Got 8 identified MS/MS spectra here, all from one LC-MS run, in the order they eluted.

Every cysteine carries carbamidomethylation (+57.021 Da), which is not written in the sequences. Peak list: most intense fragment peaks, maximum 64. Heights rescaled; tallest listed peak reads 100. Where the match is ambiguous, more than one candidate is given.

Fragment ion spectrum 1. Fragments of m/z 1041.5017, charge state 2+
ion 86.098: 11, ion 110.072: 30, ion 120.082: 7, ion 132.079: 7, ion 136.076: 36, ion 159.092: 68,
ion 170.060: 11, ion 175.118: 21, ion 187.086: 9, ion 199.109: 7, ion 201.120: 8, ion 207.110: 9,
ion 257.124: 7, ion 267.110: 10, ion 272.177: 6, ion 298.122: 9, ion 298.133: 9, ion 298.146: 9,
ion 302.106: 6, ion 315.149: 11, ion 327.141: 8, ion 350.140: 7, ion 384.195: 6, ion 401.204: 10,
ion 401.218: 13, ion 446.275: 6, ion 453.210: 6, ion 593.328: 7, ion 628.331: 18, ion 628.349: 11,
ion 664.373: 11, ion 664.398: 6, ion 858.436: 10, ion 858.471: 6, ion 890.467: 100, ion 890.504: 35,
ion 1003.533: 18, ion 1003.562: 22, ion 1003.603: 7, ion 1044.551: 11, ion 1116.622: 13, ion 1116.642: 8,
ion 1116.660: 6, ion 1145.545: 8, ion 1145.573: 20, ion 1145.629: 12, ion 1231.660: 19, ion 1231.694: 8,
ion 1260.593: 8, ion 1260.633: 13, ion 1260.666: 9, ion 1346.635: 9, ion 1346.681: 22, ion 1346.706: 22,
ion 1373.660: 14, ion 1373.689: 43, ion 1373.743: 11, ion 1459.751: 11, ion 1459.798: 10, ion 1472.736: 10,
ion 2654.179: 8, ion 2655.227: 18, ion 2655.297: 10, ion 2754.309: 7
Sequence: YADGESLDDLLPEAFATVR - 0.99
Identified fragments:
ion 86.098: 11 = imm. L/I, ion 110.072: 30 = ?, ion 120.082: 7 = imm. F, ion 132.079: 7 = ?, ion 136.076: 36 = imm. Y, ion 159.092: 68 = ?,
ion 170.060: 11 = ?, ion 175.118: 21 = y_1, ion 187.086: 9 = ?, ion 199.109: 7 = ?, ion 201.120: 8 = ?, ion 207.110: 9 = a_2,
ion 257.124: 7 = ?, ion 267.110: 10 = ?, ion 272.177: 6 = ?, ion 298.122: 9 = ?, ion 298.133: 9 = ?, ion 298.146: 9 = ?,
ion 302.106: 6 = ?, ion 315.149: 11 = ?, ion 327.141: 8 = ?, ion 350.140: 7 = b_3, ion 384.195: 6 = ?, ion 401.204: 10 = ?,
ion 401.218: 13 = ?, ion 446.275: 6 = y_4, ion 453.210: 6 = ?, ion 593.328: 7 = ?, ion 628.331: 18 = ?, ion 628.349: 11 = ?,
ion 664.373: 11 = y_6, ion 664.398: 6 = ?, ion 858.436: 10 = y_16-NH3^2, ion 858.471: 6 = ?, ion 890.467: 100 = y_8, ion 890.504: 35 = ?,
ion 1003.533: 18 = ?, ion 1003.562: 22 = y_9, ion 1003.603: 7 = ?, ion 1044.551: 11 = ?, ion 1116.622: 13 = ?, ion 1116.642: 8 = y_10,
ion 1116.660: 6 = ?, ion 1145.545: 8 = ?, ion 1145.573: 20 = ?, ion 1145.629: 12 = ?, ion 1231.660: 19 = y_11, ion 1231.694: 8 = ?,
ion 1260.593: 8 = ?, ion 1260.633: 13 = ?, ion 1260.666: 9 = ?, ion 1346.635: 9 = ?, ion 1346.681: 22 = ?, ion 1346.706: 22 = y_12,
ion 1373.660: 14 = ?, ion 1373.689: 43 = ?, ion 1373.743: 11 = ?, ion 1459.751: 11 = ?, ion 1459.798: 10 = y_13, ion 1472.736: 10 = ?,
ion 2654.179: 8 = ?, ion 2655.227: 18 = ?, ion 2655.297: 10 = ?, ion 2754.309: 7 = ?
Probable co-eluting peptide: GTWQQLAEAGVHEVPTGDFSYYDHVLDTSVMVGAVPER [z=4] - 401.218 = y_3; 1044.551 = y_10; 1260.633 = y_12; 2754.309 = y_25

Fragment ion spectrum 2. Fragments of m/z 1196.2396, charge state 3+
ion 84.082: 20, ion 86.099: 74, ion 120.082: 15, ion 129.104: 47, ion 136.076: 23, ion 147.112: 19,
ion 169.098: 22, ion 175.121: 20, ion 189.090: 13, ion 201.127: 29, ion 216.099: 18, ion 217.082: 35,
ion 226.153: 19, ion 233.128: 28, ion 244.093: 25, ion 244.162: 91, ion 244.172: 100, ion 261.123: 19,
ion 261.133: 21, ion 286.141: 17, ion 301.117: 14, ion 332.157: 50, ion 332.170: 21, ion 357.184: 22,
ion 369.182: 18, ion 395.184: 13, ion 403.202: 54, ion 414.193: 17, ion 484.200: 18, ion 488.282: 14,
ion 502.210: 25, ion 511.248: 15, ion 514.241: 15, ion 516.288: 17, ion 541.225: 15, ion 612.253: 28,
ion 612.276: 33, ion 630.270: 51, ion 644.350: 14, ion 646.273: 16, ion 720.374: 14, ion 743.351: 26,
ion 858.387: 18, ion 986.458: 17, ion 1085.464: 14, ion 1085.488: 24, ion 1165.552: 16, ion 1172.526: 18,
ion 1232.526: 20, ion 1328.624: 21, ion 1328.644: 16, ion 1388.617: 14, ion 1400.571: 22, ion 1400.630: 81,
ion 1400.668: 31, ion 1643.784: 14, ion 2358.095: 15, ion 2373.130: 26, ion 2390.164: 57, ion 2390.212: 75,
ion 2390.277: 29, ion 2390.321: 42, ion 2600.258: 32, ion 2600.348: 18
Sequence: TDLGDGAIDQPYAAIQSLNPAFYSDTFKDIDPK - 0.90
Identified fragments:
ion 84.082: 20 = ?, ion 86.099: 74 = imm. L/I, ion 120.082: 15 = imm. F, ion 129.104: 47 = ?, ion 136.076: 23 = imm. Y, ion 147.112: 19 = y_1,
ion 169.098: 22 = ?, ion 175.121: 20 = ?, ion 189.090: 13 = a_2, ion 201.127: 29 = ?, ion 216.099: 18 = ?, ion 217.082: 35 = b_2,
ion 226.153: 19 = y_2-H2O, ion 233.128: 28 = ?, ion 244.093: 25 = int. DGA, ion 244.162: 91 = y_2, ion 244.172: 100 = ?, ion 261.123: 19 = ?,
ion 261.133: 21 = ?, ion 286.141: 17 = ?, ion 301.117: 14 = ?, ion 332.157: 50 = int. PYA, ion 332.170: 21 = ?, ion 357.184: 22 = ?,
ion 369.182: 18 = b_4-H2O, ion 395.184: 13 = ?, ion 403.202: 54 = ?, ion 414.193: 17 = ?, ion 484.200: 18 = b_5-H2O, ion 488.282: 14 = ?,
ion 502.210: 25 = b_5, ion 511.248: 15 = ?, ion 514.241: 15 = ?, ion 516.288: 17 = ?, ion 541.225: 15 = b_6-H2O, ion 612.253: 28 = b_7-H2O,
ion 612.276: 33 = ?, ion 630.270: 51 = b_7, ion 644.350: 14 = ?, ion 646.273: 16 = ?, ion 720.374: 14 = ?, ion 743.351: 26 = b_8,
ion 858.387: 18 = b_9, ion 986.458: 17 = b_10, ion 1085.464: 14 = ?, ion 1085.488: 24 = ?, ion 1165.552: 16 = y_10, ion 1172.526: 18 = ?,
ion 1232.526: 20 = ?, ion 1328.624: 21 = ?, ion 1328.644: 16 = y_11, ion 1388.617: 14 = b_14, ion 1400.571: 22 = ?, ion 1400.630: 81 = ?,
ion 1400.668: 31 = ?, ion 1643.784: 14 = y_14, ion 2358.095: 15 = ?, ion 2373.130: 26 = ?, ion 2390.164: 57 = ?, ion 2390.212: 75 = ?,
ion 2390.277: 29 = ?, ion 2390.321: 42 = ?, ion 2600.258: 32 = ?, ion 2600.348: 18 = ?

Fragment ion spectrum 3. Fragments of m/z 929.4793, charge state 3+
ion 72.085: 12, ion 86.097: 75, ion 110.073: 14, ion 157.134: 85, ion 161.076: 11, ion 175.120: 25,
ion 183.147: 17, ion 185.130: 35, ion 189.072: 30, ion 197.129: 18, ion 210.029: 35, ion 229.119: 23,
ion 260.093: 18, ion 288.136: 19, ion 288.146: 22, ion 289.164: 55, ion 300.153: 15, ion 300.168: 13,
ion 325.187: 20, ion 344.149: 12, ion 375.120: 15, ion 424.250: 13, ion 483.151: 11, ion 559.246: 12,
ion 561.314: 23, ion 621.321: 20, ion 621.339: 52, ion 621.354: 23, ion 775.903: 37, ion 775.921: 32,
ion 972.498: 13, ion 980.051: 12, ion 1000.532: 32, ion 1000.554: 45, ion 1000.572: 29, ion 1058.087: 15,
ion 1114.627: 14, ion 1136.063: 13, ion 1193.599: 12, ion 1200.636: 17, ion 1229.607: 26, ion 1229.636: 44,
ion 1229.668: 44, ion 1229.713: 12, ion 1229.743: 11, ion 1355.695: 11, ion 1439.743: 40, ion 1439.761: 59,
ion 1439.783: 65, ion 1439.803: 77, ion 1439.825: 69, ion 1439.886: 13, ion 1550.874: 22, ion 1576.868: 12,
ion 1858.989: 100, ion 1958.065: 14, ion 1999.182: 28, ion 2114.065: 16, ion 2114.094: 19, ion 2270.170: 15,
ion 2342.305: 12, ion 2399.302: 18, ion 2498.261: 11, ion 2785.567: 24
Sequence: ALDSGDLDPINVHPLPAQEAILNAFR - 0.90
Identified fragments:
ion 72.085: 12 = ?, ion 86.097: 75 = imm. L/I, ion 110.073: 14 = imm. H, ion 157.134: 85 = a_2, ion 161.076: 11 = ?, ion 175.120: 25 = y_1,
ion 183.147: 17 = ?, ion 185.130: 35 = b_2, ion 189.072: 30 = ?, ion 197.129: 18 = ?, ion 210.029: 35 = ?, ion 229.119: 23 = ?,
ion 260.093: 18 = ?, ion 288.136: 19 = ?, ion 288.146: 22 = ?, ion 289.164: 55 = ?, ion 300.153: 15 = b_3, ion 300.168: 13 = ?,
ion 325.187: 20 = int. PIN, ion 344.149: 12 = int. DLD, ion 375.120: 15 = ?, ion 424.250: 13 = ?, ion 483.151: 11 = ?, ion 559.246: 12 = b_6,
ion 561.314: 23 = int. PINVH, ion 621.321: 20 = ?, ion 621.339: 52 = ?, ion 621.354: 23 = ?, ion 775.903: 37 = ?, ion 775.921: 32 = ?,
ion 972.498: 13 = ?, ion 980.051: 12 = ?, ion 1000.532: 32 = ?, ion 1000.554: 45 = y_18^2, ion 1000.572: 29 = ?, ion 1058.087: 15 = y_19^2,
ion 1114.627: 14 = y_20^2, ion 1136.063: 13 = ?, ion 1193.599: 12 = ?, ion 1200.636: 17 = y_22^2, ion 1229.607: 26 = ?, ion 1229.636: 44 = ?,
ion 1229.668: 44 = y_11, ion 1229.713: 12 = ?, ion 1229.743: 11 = ?, ion 1355.695: 11 = ?, ion 1439.743: 40 = ?, ion 1439.761: 59 = ?,
ion 1439.783: 65 = ?, ion 1439.803: 77 = y_13, ion 1439.825: 69 = ?, ion 1439.886: 13 = ?, ion 1550.874: 22 = ?, ion 1576.868: 12 = y_14,
ion 1858.989: 100 = ?, ion 1958.065: 14 = ?, ion 1999.182: 28 = ?, ion 2114.065: 16 = ?, ion 2114.094: 19 = ?, ion 2270.170: 15 = ?,
ion 2342.305: 12 = ?, ion 2399.302: 18 = ?, ion 2498.261: 11 = ?, ion 2785.567: 24 = ?

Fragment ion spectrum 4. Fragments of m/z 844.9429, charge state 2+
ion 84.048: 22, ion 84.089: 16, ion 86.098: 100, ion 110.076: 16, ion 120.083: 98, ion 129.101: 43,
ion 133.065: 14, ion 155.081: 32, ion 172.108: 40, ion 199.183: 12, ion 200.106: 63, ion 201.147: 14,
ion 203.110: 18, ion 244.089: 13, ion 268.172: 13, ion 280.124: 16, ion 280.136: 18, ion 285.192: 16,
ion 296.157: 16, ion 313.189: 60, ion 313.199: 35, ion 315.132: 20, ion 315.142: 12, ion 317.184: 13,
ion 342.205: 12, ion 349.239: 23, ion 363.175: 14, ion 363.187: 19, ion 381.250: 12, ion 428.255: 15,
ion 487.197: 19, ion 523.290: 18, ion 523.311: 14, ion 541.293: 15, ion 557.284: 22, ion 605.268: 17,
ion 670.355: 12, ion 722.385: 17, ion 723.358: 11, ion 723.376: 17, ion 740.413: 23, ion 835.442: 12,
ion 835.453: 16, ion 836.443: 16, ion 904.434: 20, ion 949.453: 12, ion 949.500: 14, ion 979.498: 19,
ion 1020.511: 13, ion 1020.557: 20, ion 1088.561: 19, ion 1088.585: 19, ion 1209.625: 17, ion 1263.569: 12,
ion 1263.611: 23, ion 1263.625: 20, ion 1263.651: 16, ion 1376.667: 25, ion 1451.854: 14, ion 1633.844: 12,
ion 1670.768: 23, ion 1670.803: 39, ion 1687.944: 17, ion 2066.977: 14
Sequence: QALLDQALKGLEEFGG - 0.90
Identified fragments:
ion 84.048: 22 = ?, ion 84.089: 16 = ?, ion 86.098: 100 = imm. L/I, ion 110.076: 16 = ?, ion 120.083: 98 = imm. F, ion 129.101: 43 = ?,
ion 133.065: 14 = ?, ion 155.081: 32 = ?, ion 172.108: 40 = a_2, ion 199.183: 12 = ?, ion 200.106: 63 = b_2, ion 201.147: 14 = ?,
ion 203.110: 18 = ?, ion 244.089: 13 = ?, ion 268.172: 13 = ?, ion 280.124: 16 = y_3, ion 280.136: 18 = ?, ion 285.192: 16 = a_3,
ion 296.157: 16 = b_3-NH3, ion 313.189: 60 = b_3, ion 313.199: 35 = ?, ion 315.132: 20 = int. DQA, ion 315.142: 12 = ?, ion 317.184: 13 = ?,
ion 342.205: 12 = int. LLD, ion 349.239: 23 = ?, ion 363.175: 14 = ?, ion 363.187: 19 = ?, ion 381.250: 12 = ?, ion 428.255: 15 = ?,
ion 487.197: 19 = ?, ion 523.290: 18 = b_5-H2O, ion 523.311: 14 = ?, ion 541.293: 15 = b_5, ion 557.284: 22 = ?, ion 605.268: 17 = ?,
ion 670.355: 12 = ?, ion 722.385: 17 = b_7-H2O, ion 723.358: 11 = ?, ion 723.376: 17 = b_7-NH3, ion 740.413: 23 = ?, ion 835.442: 12 = ?,
ion 835.453: 16 = b_8-H2O, ion 836.443: 16 = precursor-NH3^2, ion 904.434: 20 = ?, ion 949.453: 12 = ?, ion 949.500: 14 = y_9, ion 979.498: 19 = ?,
ion 1020.511: 13 = ?, ion 1020.557: 20 = ?, ion 1088.561: 19 = ?, ion 1088.585: 19 = ?, ion 1209.625: 17 = ?, ion 1263.569: 12 = ?,
ion 1263.611: 23 = ?, ion 1263.625: 20 = y_12, ion 1263.651: 16 = ?, ion 1376.667: 25 = ?, ion 1451.854: 14 = ?, ion 1633.844: 12 = ?,
ion 1670.768: 23 = ?, ion 1670.803: 39 = ?, ion 1687.944: 17 = ?, ion 2066.977: 14 = ?

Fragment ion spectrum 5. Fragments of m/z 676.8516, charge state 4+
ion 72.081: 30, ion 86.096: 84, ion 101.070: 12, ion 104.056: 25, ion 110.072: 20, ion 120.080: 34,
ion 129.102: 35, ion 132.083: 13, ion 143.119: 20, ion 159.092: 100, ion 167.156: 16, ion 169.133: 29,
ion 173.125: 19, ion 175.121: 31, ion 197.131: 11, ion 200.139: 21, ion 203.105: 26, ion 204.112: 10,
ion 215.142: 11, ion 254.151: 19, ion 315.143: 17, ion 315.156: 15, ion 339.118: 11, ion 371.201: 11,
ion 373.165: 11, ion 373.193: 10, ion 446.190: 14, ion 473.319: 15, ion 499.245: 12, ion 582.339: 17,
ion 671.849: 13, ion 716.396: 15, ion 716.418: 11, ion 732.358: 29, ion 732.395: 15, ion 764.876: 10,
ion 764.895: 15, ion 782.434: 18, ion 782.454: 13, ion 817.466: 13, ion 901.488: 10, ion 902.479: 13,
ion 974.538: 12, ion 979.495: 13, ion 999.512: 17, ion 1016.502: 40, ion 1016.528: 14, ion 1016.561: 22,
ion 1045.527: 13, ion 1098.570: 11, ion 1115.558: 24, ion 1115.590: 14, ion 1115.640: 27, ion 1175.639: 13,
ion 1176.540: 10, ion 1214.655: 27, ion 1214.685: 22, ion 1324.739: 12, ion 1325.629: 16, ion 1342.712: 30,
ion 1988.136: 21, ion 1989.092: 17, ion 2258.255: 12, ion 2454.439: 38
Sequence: NQKVDFIEAMWQVVNWQDVAKR - 0.90
Identified fragments:
ion 72.081: 30 = imm. V, ion 86.096: 84 = imm. L/I, ion 101.070: 12 = imm. Q, ion 104.056: 25 = ?, ion 110.072: 20 = ?, ion 120.080: 34 = imm. F,
ion 129.102: 35 = ?, ion 132.083: 13 = ?, ion 143.119: 20 = ?, ion 159.092: 100 = imm. W, ion 167.156: 16 = ?, ion 169.133: 29 = ?,
ion 173.125: 19 = ?, ion 175.121: 31 = y_1, ion 197.131: 11 = ?, ion 200.139: 21 = ?, ion 203.105: 26 = ?, ion 204.112: 10 = ?,
ion 215.142: 11 = ?, ion 254.151: 19 = ?, ion 315.143: 17 = ?, ion 315.156: 15 = ?, ion 339.118: 11 = ?, ion 371.201: 11 = b_3,
ion 373.165: 11 = ?, ion 373.193: 10 = ?, ion 446.190: 14 = ?, ion 473.319: 15 = y_4, ion 499.245: 12 = ?, ion 582.339: 17 = ?,
ion 671.849: 13 = y_11^2, ion 716.396: 15 = y_6, ion 716.418: 11 = ?, ion 732.358: 29 = b_6, ion 732.395: 15 = ?, ion 764.876: 10 = ?,
ion 764.895: 15 = y_12^2, ion 782.434: 18 = ?, ion 782.454: 13 = ?, ion 817.466: 13 = ?, ion 901.488: 10 = ?, ion 902.479: 13 = y_7,
ion 974.538: 12 = ?, ion 979.495: 13 = ?, ion 999.512: 17 = y_8-NH3, ion 1016.502: 40 = ?, ion 1016.528: 14 = y_8, ion 1016.561: 22 = ?,
ion 1045.527: 13 = b_9, ion 1098.570: 11 = y_9-NH3, ion 1115.558: 24 = ?, ion 1115.590: 14 = y_9, ion 1115.640: 27 = ?, ion 1175.639: 13 = ?,
ion 1176.540: 10 = ?, ion 1214.655: 27 = y_10, ion 1214.685: 22 = ?, ion 1324.739: 12 = ?, ion 1325.629: 16 = ?, ion 1342.712: 30 = y_11,
ion 1988.136: 21 = ?, ion 1989.092: 17 = ?, ion 2258.255: 12 = ?, ion 2454.439: 38 = ?

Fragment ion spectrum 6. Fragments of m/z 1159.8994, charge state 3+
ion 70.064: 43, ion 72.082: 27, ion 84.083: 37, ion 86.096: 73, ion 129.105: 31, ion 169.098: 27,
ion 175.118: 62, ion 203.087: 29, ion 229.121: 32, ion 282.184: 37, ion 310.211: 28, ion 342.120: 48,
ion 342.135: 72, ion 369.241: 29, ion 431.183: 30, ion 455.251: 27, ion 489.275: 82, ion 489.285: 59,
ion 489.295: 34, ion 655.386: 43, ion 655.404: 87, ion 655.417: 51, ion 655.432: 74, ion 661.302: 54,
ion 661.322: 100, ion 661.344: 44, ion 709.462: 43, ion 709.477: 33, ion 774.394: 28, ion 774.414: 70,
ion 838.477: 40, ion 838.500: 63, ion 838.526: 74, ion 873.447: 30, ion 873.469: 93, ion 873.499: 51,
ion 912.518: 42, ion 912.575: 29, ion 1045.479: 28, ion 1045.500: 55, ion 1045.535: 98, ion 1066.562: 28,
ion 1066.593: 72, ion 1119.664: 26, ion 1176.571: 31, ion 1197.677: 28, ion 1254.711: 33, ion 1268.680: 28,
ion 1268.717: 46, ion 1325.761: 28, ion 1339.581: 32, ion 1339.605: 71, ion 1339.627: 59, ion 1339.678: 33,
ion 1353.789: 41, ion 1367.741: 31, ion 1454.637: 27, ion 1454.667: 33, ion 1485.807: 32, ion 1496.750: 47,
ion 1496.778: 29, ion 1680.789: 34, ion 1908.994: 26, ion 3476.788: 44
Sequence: KASPVLLEPMMAVEVTTPEDYMGDVIGDLNSR - 0.90
Identified fragments:
ion 70.064: 43 = imm. P, ion 72.082: 27 = imm. V, ion 84.083: 37 = ?, ion 86.096: 73 = imm. L/I, ion 129.105: 31 = ?, ion 169.098: 27 = ?,
ion 175.118: 62 = y_1, ion 203.087: 29 = ?, ion 229.121: 32 = ?, ion 282.184: 37 = ?, ion 310.211: 28 = int. PVL, ion 342.120: 48 = ?,
ion 342.135: 72 = ?, ion 369.241: 29 = ?, ion 431.183: 30 = ?, ion 455.251: 27 = ?, ion 489.275: 82 = y_4, ion 489.285: 59 = ?,
ion 489.295: 34 = ?, ion 655.386: 43 = ?, ion 655.404: 87 = ?, ion 655.417: 51 = ?, ion 655.432: 74 = ?, ion 661.302: 54 = ?,
ion 661.322: 100 = y_6, ion 661.344: 44 = ?, ion 709.462: 43 = b_7, ion 709.477: 33 = ?, ion 774.394: 28 = ?, ion 774.414: 70 = y_7,
ion 838.477: 40 = ?, ion 838.500: 63 = b_8, ion 838.526: 74 = ?, ion 873.447: 30 = ?, ion 873.469: 93 = y_8, ion 873.499: 51 = ?,
ion 912.518: 42 = ?, ion 912.575: 29 = ?, ion 1045.479: 28 = ?, ion 1045.500: 55 = ?, ion 1045.535: 98 = y_10, ion 1066.562: 28 = ?,
ion 1066.593: 72 = b_10, ion 1119.664: 26 = ?, ion 1176.571: 31 = y_11, ion 1197.677: 28 = ?, ion 1254.711: 33 = ?, ion 1268.680: 28 = b_12,
ion 1268.717: 46 = ?, ion 1325.761: 28 = ?, ion 1339.581: 32 = ?, ion 1339.605: 71 = ?, ion 1339.627: 59 = y_12, ion 1339.678: 33 = ?,
ion 1353.789: 41 = ?, ion 1367.741: 31 = b_13, ion 1454.637: 27 = ?, ion 1454.667: 33 = y_13, ion 1485.807: 32 = ?, ion 1496.750: 47 = ?,
ion 1496.778: 29 = b_14, ion 1680.789: 34 = ?, ion 1908.994: 26 = ?, ion 3476.788: 44 = ?

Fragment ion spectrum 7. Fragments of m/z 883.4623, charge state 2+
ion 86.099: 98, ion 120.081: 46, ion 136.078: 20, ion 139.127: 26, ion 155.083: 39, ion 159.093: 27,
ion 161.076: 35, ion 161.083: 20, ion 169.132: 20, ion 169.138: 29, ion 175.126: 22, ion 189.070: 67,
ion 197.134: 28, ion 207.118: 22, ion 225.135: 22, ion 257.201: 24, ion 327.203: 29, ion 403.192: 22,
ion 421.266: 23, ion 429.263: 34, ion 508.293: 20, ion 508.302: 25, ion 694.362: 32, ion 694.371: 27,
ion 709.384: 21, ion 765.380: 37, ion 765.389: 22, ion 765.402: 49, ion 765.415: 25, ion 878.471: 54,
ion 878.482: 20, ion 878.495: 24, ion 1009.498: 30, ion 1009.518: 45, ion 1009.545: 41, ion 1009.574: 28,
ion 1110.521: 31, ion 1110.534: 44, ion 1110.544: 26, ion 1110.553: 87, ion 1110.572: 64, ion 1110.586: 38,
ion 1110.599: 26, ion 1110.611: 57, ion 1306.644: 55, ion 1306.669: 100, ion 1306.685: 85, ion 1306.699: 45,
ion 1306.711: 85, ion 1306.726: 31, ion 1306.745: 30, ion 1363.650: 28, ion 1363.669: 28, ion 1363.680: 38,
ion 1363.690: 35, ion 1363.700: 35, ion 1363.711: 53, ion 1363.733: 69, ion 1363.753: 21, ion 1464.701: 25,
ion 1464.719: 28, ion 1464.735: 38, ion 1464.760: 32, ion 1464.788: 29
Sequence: GMLTGPVTMLAWSFVR - 0.99
Identified fragments:
ion 86.099: 98 = imm. L/I, ion 120.081: 46 = imm. F, ion 136.078: 20 = ?, ion 139.127: 26 = ?, ion 155.083: 39 = ?, ion 159.093: 27 = imm. W,
ion 161.076: 35 = a_2, ion 161.083: 20 = ?, ion 169.132: 20 = ?, ion 169.138: 29 = ?, ion 175.126: 22 = ?, ion 189.070: 67 = b_2,
ion 197.134: 28 = ?, ion 207.118: 22 = ?, ion 225.135: 22 = ?, ion 257.201: 24 = ?, ion 327.203: 29 = ?, ion 403.192: 22 = ?,
ion 421.266: 23 = ?, ion 429.263: 34 = ?, ion 508.293: 20 = y_4, ion 508.302: 25 = ?, ion 694.362: 32 = ?, ion 694.371: 27 = y_5,
ion 709.384: 21 = ?, ion 765.380: 37 = ?, ion 765.389: 22 = ?, ion 765.402: 49 = y_6, ion 765.415: 25 = ?, ion 878.471: 54 = ?,
ion 878.482: 20 = y_7, ion 878.495: 24 = ?, ion 1009.498: 30 = ?, ion 1009.518: 45 = y_8, ion 1009.545: 41 = ?, ion 1009.574: 28 = ?,
ion 1110.521: 31 = ?, ion 1110.534: 44 = ?, ion 1110.544: 26 = ?, ion 1110.553: 87 = ?, ion 1110.572: 64 = y_9, ion 1110.586: 38 = ?,
ion 1110.599: 26 = ?, ion 1110.611: 57 = ?, ion 1306.644: 55 = ?, ion 1306.669: 100 = ?, ion 1306.685: 85 = ?, ion 1306.699: 45 = y_11,
ion 1306.711: 85 = ?, ion 1306.726: 31 = ?, ion 1306.745: 30 = ?, ion 1363.650: 28 = ?, ion 1363.669: 28 = ?, ion 1363.680: 38 = ?,
ion 1363.690: 35 = ?, ion 1363.700: 35 = ?, ion 1363.711: 53 = y_12, ion 1363.733: 69 = ?, ion 1363.753: 21 = ?, ion 1464.701: 25 = ?,
ion 1464.719: 28 = ?, ion 1464.735: 38 = ?, ion 1464.760: 32 = y_13, ion 1464.788: 29 = ?

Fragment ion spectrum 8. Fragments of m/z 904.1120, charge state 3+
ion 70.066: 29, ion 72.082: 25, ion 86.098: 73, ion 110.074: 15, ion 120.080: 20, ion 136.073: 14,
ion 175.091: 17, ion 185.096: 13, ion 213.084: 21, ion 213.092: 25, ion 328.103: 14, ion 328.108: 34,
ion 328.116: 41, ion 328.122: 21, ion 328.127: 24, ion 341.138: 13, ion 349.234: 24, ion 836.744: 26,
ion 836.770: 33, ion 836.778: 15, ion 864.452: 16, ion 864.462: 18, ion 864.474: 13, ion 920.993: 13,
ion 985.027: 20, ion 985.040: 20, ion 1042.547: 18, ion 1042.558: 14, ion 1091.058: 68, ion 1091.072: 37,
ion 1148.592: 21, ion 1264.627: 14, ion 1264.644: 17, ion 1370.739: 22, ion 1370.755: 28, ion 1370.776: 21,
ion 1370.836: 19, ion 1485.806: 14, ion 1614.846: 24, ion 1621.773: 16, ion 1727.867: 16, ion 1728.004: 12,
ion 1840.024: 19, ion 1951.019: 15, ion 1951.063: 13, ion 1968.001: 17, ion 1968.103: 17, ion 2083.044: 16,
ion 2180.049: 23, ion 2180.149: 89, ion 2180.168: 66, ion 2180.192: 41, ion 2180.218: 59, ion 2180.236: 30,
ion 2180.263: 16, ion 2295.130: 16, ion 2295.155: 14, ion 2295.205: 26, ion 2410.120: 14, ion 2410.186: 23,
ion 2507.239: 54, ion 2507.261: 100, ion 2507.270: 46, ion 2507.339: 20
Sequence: MAPDDPDQLLEDIAEQLLGEVSRR - 0.90
Identified fragments:
ion 70.066: 29 = imm. P, ion 72.082: 25 = imm. V, ion 86.098: 73 = imm. L/I, ion 110.074: 15 = ?, ion 120.080: 20 = ?, ion 136.073: 14 = ?,
ion 175.091: 17 = a_2, ion 185.096: 13 = ?, ion 213.084: 21 = ?, ion 213.092: 25 = ?, ion 328.103: 14 = ?, ion 328.108: 34 = ?,
ion 328.116: 41 = ?, ion 328.122: 21 = ?, ion 328.127: 24 = ?, ion 341.138: 13 = ?, ion 349.234: 24 = ?, ion 836.744: 26 = ?,
ion 836.770: 33 = ?, ion 836.778: 15 = ?, ion 864.452: 16 = ?, ion 864.462: 18 = y_15^2, ion 864.474: 13 = ?, ion 920.993: 13 = ?,
ion 985.027: 20 = ?, ion 985.040: 20 = y_17^2, ion 1042.547: 18 = ?, ion 1042.558: 14 = y_18^2, ion 1091.058: 68 = ?, ion 1091.072: 37 = y_19^2,
ion 1148.592: 21 = y_20^2, ion 1264.627: 14 = ?, ion 1264.644: 17 = ?, ion 1370.739: 22 = ?, ion 1370.755: 28 = ?, ion 1370.776: 21 = y_12,
ion 1370.836: 19 = ?, ion 1485.806: 14 = y_13, ion 1614.846: 24 = y_14, ion 1621.773: 16 = ?, ion 1727.867: 16 = ?, ion 1728.004: 12 = ?,
ion 1840.024: 19 = ?, ion 1951.019: 15 = ?, ion 1951.063: 13 = y_17-H2O, ion 1968.001: 17 = ?, ion 1968.103: 17 = ?, ion 2083.044: 16 = ?,
ion 2180.049: 23 = ?, ion 2180.149: 89 = ?, ion 2180.168: 66 = ?, ion 2180.192: 41 = ?, ion 2180.218: 59 = ?, ion 2180.236: 30 = ?,
ion 2180.263: 16 = ?, ion 2295.130: 16 = ?, ion 2295.155: 14 = ?, ion 2295.205: 26 = ?, ion 2410.120: 14 = ?, ion 2410.186: 23 = ?,
ion 2507.239: 54 = ?, ion 2507.261: 100 = ?, ion 2507.270: 46 = ?, ion 2507.339: 20 = ?

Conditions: Organism(s): Streptomyces globisporus. Digestion protease: trypsin. MS instrument: TripleTOF 5600.